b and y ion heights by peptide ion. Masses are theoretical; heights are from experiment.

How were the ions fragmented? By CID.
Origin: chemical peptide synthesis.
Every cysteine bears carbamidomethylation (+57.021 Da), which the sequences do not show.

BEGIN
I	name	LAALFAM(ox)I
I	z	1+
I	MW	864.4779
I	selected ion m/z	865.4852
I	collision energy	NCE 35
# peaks
734.391, 100 b7
587.355, 39 b6
610.327, 22 y5
681.364, 19 y6
516.318, 18 b5
497.243, 17 y4
350.174, 7 y3
752.401, 5 y7
369.250, 4 b4
279.137, 3 y2
END

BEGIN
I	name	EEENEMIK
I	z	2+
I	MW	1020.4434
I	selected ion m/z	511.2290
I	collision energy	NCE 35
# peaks
502.178, 100 b4
391.237, 21 y3
634.323, 13 y5
260.197, 12 y2
520.280, 12 y4
763.365, 9 y6
147.113, 6 y1
382.186, 6 y6++
875.345, 2 b7
END

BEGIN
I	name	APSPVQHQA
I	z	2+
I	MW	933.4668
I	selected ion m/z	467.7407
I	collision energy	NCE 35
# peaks
432.222, 100 y8++
383.696, 72 y7++
423.217, 68 b8++
679.352, 63 y6
766.384, 39 y7
256.129, 26 b3
169.097, 18 b2
340.180, 17 y6++
717.368, 17 b7
355.172, 16 y3
483.231, 11 y4
452.250, 9 b5
580.309, 8 b6
218.114, 7 y2
582.299, 7 y5
291.653, 4 y5++
863.437, 1 y8
END